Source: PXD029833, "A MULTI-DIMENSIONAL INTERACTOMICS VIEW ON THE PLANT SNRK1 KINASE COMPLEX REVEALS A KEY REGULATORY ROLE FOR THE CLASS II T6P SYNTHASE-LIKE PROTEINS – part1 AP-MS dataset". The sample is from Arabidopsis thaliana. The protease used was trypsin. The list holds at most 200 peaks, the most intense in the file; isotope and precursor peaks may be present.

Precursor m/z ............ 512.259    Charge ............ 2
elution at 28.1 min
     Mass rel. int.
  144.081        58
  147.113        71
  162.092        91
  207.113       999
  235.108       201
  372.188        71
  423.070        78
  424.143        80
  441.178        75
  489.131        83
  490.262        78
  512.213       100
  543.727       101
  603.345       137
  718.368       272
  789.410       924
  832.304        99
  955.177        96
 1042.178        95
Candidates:
1. SFADNASALK | fairly confident, 90%
Modified residues: none; Observed mass: 1022.503 Da; Order not shown by the fragments: S1-F2, N5-L9
Ions assigned: 147.113 y1, 603.345 y6, 718.368 y7, 789.410 y8, 235.108 b2, 207.113 a2